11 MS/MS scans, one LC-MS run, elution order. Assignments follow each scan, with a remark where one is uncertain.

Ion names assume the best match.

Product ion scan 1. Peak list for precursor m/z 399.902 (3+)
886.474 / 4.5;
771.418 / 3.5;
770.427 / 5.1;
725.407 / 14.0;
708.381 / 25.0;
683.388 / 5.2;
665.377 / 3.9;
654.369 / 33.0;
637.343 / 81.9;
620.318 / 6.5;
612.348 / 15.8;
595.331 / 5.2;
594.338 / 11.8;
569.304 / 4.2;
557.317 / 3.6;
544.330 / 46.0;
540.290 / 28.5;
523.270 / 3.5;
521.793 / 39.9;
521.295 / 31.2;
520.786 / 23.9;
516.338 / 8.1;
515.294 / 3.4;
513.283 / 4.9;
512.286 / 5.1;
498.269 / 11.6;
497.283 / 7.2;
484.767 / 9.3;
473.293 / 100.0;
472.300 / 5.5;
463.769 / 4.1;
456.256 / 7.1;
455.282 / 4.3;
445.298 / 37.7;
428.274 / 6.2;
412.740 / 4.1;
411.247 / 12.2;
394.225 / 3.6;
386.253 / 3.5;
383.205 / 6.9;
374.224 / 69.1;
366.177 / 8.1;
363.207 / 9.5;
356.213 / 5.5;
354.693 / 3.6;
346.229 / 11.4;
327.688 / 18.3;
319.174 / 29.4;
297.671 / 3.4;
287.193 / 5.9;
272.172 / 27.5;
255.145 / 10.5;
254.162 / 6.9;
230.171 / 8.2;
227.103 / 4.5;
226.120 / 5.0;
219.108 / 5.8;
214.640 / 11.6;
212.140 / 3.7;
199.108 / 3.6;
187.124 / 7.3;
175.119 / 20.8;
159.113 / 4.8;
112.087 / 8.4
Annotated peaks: 112.09 (immonium R-NH3); 175.12 (y1+); 230.17 (cleaved tag); 254.16 (y2-H2O+); 255.15 (y2-NH3+); 272.17 (y2+); 287.19 (b1+); 354.69 (y6-NH3++); 363.21 (y6++); 394.23 (prec-NH3+++); 445.30 (a3+); 455.28 (b3-H2O+); 456.26 (y8++); 463.77 (b7++); 473.29 (b3+); 512.29 (b8++); 569.30 (y5+); 708.38 (y6-NH3+); 725.41 (y6+)
Possible identities:
  (+229.16)-GVSRSP(+15.99)PPR (0.25)
  (+229.16)-GVSRSPP(+15.99)PR (0.25)
  (+229.16)-GSVRSP(+15.99)PPR (0.05)
  other (0.45)

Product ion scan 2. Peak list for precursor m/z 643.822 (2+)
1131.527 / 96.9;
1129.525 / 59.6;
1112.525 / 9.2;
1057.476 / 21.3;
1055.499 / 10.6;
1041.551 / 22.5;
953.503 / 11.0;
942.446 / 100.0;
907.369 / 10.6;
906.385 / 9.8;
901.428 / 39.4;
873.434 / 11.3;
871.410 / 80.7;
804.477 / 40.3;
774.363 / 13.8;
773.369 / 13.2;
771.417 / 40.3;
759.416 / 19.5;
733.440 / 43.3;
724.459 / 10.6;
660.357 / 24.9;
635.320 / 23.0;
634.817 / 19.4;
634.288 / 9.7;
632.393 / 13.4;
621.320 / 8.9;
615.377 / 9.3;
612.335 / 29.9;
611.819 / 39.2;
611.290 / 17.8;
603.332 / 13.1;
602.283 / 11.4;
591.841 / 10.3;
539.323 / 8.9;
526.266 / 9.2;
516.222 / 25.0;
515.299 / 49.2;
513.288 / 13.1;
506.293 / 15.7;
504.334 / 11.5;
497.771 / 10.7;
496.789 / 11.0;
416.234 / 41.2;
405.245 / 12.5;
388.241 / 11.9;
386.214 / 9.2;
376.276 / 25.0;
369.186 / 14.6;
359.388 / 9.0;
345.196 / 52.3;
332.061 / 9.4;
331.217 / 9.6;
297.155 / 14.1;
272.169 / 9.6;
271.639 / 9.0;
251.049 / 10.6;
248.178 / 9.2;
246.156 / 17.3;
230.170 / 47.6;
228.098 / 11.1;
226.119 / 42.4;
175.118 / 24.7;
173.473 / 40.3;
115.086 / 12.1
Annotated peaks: 175.12 (y1+); 230.17 (cleaved tag); 345.20 (b1+); 369.19 (y4-NH3+); 386.21 (y4+); 388.24 (a2+); 416.23 (b2+); 513.29 (b3+); 634.82 (prec-H2O++); 635.32 (prec-H2O++ 13C); 773.37 (b5+); 774.36 (y7+); 871.41 (y8+); 873.43 (a6+); 901.43 (b6+); 942.45 (y9+); 1055.50 (b8+); 1112.53 (b9+)
Possible identities:
  (+229.16)-DAPPM(+31.99)QPGGR (0.85)
  other (0.15)

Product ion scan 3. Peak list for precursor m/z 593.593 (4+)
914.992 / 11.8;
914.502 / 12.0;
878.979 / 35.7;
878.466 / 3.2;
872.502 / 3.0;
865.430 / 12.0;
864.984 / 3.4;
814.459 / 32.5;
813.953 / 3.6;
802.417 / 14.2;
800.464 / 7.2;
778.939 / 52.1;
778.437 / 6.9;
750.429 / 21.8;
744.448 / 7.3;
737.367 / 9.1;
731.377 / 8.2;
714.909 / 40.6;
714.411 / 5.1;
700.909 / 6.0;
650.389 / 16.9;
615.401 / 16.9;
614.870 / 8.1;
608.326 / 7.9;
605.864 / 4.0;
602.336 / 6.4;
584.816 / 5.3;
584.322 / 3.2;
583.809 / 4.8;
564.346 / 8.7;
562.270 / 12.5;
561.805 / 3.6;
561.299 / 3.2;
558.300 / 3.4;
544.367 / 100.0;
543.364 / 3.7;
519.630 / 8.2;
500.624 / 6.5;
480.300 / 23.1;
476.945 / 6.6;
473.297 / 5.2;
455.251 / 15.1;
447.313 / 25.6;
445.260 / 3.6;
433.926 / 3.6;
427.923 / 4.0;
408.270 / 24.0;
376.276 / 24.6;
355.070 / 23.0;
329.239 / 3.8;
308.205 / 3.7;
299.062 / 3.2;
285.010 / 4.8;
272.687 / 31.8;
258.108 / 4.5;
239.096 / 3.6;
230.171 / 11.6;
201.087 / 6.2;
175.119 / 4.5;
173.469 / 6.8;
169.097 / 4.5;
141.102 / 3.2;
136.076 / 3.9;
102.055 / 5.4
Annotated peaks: 102.06 (immonium E); 141.10 (internal PA-CO); 169.10 (internal PA); 201.09 (internal AE); 230.17 (cleaved tag); 258.11 (internal EAG); 272.69 (y3++); 308.21 (y4++); 376.28 (y1+); 433.93 (b8+++); 447.31 (y2+); 473.30 (b2+); 476.95 (b9+++); 480.30 (b4++); 500.62 (b10+++); 519.63 (b11+++); 544.37 (y3+); 564.35 (b6++); 584.32 (b3-H2O+); 602.34 (b3+); 605.86 (b7-H2O++); 614.87 (b7++); 615.40 (y4+); 650.39 (b8++); 714.91 (b9++); 744.45 (y5+); 750.43 (b10++); 778.94 (b11++); 814.46 (b12++); 872.50 (y7+); 878.98 (b13++); 914.50 (b14++)
Possible identities:
  (+229.16)-KDEK(+229.16)PATAEAGAEAPAK(+229.16) (0.65)
  K(+229.16)DEK(+229.16)PATAEAGAEAPAK(+229.16) (0.35)

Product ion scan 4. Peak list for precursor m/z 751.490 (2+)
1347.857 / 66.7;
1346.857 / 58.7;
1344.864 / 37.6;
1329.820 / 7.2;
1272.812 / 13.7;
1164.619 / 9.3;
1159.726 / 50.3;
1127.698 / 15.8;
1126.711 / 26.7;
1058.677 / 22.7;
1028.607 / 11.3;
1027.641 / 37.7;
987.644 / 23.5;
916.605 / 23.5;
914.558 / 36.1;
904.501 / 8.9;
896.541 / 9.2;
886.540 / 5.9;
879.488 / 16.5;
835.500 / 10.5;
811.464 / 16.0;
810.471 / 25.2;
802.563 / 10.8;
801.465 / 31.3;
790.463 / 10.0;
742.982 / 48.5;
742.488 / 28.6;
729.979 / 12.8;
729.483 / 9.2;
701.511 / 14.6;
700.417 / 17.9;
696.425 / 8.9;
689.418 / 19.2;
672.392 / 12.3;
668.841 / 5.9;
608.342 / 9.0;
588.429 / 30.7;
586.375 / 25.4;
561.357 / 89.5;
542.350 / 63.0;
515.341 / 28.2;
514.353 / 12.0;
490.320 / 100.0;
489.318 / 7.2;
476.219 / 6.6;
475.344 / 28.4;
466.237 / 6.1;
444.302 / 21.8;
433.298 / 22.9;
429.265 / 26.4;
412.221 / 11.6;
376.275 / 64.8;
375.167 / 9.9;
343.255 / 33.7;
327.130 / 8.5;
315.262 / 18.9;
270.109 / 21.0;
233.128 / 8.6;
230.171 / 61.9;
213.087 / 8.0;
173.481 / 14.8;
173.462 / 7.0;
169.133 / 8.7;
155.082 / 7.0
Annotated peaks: 230.17 (cleaved tag); 315.26 (a1+); 343.26 (b1+); 376.28 (y1+); 444.30 (b2+); 475.34 (y2+); 515.34 (b3+); 586.38 (b4+); 588.43 (y3+); 700.42 (b5+); 701.51 (y4+); 742.49 (prec-H2O++); 742.98 (prec-NH3++); 801.47 (b6+); 802.56 (y5+); 896.54 (b7-H2O+); 914.56 (b7+); 916.61 (y6+); 987.64 (y7+); 1027.64 (b8+); 1058.68 (y8+); 1126.71 (b9+); 1159.73 (y9+)
Possible identities:
  (+229.16)-LTAANTIIVK(+229.16) (0.99)

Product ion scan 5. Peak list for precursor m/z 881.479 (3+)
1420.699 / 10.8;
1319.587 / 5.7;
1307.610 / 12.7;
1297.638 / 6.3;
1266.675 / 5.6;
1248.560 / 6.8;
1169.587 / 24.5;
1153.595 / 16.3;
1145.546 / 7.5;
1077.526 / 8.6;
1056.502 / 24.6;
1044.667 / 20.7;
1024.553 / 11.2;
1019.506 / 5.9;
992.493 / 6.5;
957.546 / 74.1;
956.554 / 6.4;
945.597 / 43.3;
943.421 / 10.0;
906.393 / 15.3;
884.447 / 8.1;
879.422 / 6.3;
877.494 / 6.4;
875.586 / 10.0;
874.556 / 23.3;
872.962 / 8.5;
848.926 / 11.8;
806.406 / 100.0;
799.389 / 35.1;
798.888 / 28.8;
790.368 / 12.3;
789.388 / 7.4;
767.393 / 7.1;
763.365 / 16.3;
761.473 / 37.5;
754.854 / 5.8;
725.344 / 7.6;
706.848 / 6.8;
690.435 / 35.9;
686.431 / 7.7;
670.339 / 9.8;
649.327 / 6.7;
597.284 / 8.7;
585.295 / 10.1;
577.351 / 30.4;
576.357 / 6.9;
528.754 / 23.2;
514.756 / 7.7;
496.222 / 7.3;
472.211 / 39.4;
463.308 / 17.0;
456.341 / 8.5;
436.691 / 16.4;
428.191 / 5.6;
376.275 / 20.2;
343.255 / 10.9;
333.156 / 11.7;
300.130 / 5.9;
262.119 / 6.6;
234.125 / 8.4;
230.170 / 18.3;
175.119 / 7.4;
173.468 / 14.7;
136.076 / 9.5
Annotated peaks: 230.17 (cleaved tag); 300.13 (internal NNA); 376.28 (y1+); 428.19 (internal QNNA); 436.69 (b5++); 463.31 (y2+); 472.21 (b6++); 528.75 (b7++); 577.35 (y3+); 585.30 (b8++); 597.28 (b3+); 649.33 (b9++); 690.44 (y4+); 725.34 (b4+); 754.85 (b11-NH3++); 761.47 (y5+); 763.37 (b11++); 790.37 (b12-NH3++); 798.89 (b12++); 799.39 (b12++ 13C); 874.56 (y6+); 879.42 (b6-CH4SO+); 943.42 (b6+); 945.60 (y7+); 1044.67 (y8+); 1056.50 (b7+); 1169.59 (b8+); 1297.64 (b9+)
Possible identities:
  (+229.16)-DHDQM(+15.99)ALIQNNAVALALNSK(+229.16) at M+2 (0.98)

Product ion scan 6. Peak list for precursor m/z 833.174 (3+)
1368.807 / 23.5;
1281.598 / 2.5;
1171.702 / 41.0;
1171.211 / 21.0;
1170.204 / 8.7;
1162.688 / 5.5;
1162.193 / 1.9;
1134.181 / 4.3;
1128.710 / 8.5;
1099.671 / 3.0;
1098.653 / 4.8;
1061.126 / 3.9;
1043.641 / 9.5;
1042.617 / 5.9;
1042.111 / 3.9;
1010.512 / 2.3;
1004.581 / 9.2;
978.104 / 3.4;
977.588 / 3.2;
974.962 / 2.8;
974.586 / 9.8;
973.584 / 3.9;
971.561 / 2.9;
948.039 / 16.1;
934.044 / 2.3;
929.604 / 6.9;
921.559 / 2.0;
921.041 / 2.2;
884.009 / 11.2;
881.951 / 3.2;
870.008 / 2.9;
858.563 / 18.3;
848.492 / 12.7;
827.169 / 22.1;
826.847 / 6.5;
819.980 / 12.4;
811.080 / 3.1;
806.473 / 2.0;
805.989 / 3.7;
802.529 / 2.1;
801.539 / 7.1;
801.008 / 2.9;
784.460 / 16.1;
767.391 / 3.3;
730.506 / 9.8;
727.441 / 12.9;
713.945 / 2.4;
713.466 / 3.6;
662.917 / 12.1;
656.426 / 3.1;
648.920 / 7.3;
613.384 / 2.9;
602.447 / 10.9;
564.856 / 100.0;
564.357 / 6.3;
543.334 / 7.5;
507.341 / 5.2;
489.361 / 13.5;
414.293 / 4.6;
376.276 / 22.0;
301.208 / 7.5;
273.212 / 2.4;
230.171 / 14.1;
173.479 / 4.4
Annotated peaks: 230.17 (cleaved tag); 273.21 (a1+); 301.21 (b1+); 376.28 (y1+); 414.29 (b2+); 489.36 (y2+); 507.34 (b5++); 543.33 (b3+); 564.86 (b6++); 602.45 (y3+); 613.38 (b7++); 656.43 (b4+); 662.92 (b8++); 727.44 (b9++); 730.51 (y4+); 784.46 (b10++); 801.54 (y5+); 819.98 (b11++); 826.85 (prec-H2O+++); 827.17 (prec-NH3+++); 848.49 (b12++); 858.56 (y6+); 884.01 (b13++); 921.04 (y13++); 929.60 (y7+); 948.04 (b14++); 977.59 (y14++); 1004.58 (b15++); 1042.11 (y15++); 1042.62 (y15++ 13C); 1043.64 (y8+); 1061.13 (b16++); 1098.65 (y16++); 1128.71 (b6+); 1368.81 (y11+)
Possible identities:
  (+229.16)-AIELK(+229.16)DPVENAGAQLIK(+229.16) at M+1 (0.99)

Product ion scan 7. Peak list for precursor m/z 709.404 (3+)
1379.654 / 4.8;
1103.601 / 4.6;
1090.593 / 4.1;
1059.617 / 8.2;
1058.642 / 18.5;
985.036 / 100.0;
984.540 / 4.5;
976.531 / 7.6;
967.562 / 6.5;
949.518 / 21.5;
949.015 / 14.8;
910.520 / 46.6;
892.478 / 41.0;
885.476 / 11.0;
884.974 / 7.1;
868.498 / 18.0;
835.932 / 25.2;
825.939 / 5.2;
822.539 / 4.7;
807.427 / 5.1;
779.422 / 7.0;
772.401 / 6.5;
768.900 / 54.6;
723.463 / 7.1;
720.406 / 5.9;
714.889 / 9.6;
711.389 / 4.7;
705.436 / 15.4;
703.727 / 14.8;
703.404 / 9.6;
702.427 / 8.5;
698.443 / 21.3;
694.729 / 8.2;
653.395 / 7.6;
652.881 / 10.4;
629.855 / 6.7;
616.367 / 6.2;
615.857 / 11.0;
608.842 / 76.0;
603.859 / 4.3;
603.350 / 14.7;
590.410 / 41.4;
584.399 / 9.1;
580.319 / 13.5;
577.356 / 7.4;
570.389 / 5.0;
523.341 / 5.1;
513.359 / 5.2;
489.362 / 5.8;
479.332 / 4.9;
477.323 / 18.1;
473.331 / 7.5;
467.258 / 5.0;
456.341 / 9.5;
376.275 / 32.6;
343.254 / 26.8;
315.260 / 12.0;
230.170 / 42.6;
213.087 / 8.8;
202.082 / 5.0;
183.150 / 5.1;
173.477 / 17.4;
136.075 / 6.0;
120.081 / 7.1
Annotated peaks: nothing assigned
Possible identities: unassigned

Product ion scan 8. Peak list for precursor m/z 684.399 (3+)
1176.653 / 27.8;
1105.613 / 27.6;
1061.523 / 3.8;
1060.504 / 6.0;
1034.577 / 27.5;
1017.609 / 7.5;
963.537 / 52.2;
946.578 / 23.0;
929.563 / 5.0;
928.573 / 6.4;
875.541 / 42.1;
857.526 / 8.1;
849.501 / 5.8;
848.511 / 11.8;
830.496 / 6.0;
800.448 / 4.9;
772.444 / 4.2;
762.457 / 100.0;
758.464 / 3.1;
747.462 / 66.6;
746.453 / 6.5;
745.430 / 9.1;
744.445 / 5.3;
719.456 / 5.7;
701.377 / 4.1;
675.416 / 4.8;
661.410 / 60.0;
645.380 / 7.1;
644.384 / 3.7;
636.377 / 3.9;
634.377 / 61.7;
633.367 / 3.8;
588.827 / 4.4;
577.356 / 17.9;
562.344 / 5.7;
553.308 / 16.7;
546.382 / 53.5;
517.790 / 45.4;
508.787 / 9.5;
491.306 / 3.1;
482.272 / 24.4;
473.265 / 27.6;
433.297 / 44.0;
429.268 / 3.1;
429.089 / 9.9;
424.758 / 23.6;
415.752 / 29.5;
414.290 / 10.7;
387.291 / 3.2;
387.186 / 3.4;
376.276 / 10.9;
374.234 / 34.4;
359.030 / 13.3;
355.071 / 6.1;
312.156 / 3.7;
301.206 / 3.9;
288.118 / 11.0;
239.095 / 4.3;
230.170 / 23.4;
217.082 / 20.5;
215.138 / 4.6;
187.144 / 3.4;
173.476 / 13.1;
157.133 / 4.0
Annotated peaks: nothing assigned
Possible identities: none found

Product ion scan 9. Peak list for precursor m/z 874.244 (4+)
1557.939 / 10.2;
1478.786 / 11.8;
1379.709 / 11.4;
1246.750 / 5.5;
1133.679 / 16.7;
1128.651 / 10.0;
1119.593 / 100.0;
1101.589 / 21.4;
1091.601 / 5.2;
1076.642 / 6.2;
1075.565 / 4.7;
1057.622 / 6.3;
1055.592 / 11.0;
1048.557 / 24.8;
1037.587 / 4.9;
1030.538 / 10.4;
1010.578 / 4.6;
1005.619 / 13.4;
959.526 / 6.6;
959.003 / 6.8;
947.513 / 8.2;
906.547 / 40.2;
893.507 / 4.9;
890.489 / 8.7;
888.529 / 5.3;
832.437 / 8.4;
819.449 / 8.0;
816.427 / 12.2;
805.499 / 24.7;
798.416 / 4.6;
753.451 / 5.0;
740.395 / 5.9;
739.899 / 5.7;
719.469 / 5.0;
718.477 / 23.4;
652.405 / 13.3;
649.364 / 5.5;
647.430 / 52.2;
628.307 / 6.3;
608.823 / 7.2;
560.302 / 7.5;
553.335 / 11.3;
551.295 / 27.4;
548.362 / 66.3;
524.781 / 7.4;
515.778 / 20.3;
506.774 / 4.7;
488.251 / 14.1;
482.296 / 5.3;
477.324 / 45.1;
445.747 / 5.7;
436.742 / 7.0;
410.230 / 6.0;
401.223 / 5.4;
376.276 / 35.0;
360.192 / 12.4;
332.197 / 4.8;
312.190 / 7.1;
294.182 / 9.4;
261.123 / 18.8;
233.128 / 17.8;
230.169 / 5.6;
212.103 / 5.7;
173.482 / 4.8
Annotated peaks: 230.17 (cleaved tag); 233.13 (internal PY-CO); 261.12 (internal PY); 294.18 (internal PIT-H2O); 312.19 (internal PIT); 360.19 (internal PYV); 376.28 (y1+); 477.32 (y2+); 482.30 (internal PITLG); 488.25 (internal PYVQ); 548.36 (y3+); 553.34 (internal PITLGA); 647.43 (y4+); 805.50 (y6+); 819.45 (b5+); 888.53 (y7-H2O+); 890.49 (b6+); 906.55 (y7+); 947.51 (b7+); 1005.62 (y8+); 1030.54 (b8-H2O+); 1048.56 (b8+); 1055.59 (b9-CH4SO+); 1091.60 (a9+); 1101.59 (b9-H2O+); 1119.59 (b9+); 1133.68 (y10+); 1246.75 (y11+); 1379.71 (b11+); 1478.79 (b12+); 1557.94 (y14+)
Possible identities:
  (+229.16)-LLM(+15.99)DTAGTAPYVQGTAVPITLGAVTSAVATK(+229.16) at M+2 (0.99)

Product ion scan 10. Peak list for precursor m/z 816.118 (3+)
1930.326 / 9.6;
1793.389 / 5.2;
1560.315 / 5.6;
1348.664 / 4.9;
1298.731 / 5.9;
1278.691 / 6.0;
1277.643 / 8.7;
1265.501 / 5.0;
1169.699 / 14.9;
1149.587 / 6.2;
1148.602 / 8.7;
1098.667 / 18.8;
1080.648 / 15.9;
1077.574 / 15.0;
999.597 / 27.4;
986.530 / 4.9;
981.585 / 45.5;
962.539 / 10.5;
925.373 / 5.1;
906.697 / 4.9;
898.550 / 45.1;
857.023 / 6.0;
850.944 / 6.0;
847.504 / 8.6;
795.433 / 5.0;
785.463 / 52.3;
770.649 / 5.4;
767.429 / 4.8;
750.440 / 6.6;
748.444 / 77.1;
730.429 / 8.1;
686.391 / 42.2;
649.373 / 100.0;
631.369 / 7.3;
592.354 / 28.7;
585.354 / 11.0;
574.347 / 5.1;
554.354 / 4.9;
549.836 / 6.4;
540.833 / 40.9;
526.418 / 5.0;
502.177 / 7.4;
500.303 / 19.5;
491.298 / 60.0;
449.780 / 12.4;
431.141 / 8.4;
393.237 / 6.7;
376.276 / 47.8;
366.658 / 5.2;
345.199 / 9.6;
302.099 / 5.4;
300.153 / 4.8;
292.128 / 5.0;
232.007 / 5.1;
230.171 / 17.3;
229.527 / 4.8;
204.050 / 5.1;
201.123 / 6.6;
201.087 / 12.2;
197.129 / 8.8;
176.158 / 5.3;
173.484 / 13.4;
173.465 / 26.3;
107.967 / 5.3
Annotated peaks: 201.09 (internal AE); 201.12 (internal TV); 230.17 (cleaved tag); 302.10 (internal ADD); 345.20 (b1+); 376.28 (y1+); 431.14 (internal EADD); 491.30 (y2+); 574.35 (y3-H2O+); 592.35 (y3+); 631.37 (y4-H2O+); 649.37 (y4+); 686.39 (b4+); 730.43 (y5-H2O+); 748.44 (y5+); 785.46 (b5+); 847.50 (y6+); 898.55 (b6+); 962.54 (y7+); 981.59 (b7-H2O+); 986.53 (y17-NH3++); 999.60 (b7+); 1077.57 (y8+); 1080.65 (b8-H2O+); 1098.67 (b8+); 1148.60 (y9+); 1169.70 (b9+); 1277.64 (y10+); 1298.73 (b10+); 1348.66 (y11+)
Possible identities:
  (+229.16)-N(+0.98)LLDVITVAEADDVVGTDK(+229.16) (0.99)

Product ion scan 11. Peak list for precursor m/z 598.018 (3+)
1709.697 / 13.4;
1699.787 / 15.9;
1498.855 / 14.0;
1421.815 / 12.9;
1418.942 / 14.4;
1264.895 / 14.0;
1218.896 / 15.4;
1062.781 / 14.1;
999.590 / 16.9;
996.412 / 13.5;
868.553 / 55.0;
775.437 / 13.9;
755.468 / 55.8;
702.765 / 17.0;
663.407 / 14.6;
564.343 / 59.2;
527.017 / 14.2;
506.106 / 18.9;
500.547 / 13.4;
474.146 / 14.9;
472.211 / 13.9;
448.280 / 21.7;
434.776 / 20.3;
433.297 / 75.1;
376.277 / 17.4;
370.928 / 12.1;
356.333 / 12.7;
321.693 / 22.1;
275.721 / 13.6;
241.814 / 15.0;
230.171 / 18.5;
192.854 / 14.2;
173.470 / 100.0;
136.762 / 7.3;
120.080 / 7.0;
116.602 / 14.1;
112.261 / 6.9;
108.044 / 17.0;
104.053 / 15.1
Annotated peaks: 104.05 (immonium M); 120.08 (immonium F); 230.17 (cleaved tag); 376.28 (y1+); 433.30 (y2+); 448.28 (b2+); 564.34 (y3+); 663.41 (y4+); 755.47 (b5+); 775.44 (y5-NH3+); 868.55 (b6+); 999.59 (b7+)
Possible identities:
  (+229.16)-FAPPLLMEVMGK(+229.16) at M+1 (0.99)

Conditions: Organism(s): Chlamydomonas reinhardtii. The study examines extracellular vesicles released by the green microalga Chlamydomonas reinhardtii at different growth stages and under nitrogen depletion. EV proteomes were compared across logarithmic growth, nitrogen depletion and plateau (stationary) stage cultures, each in triplicate. Sample details: material: extracellular vesicles from culture medium. Proteins were digested with trypsin. The peptide ions were fragmented by HCD; the mass spectrometer was Orbitrap Fusion.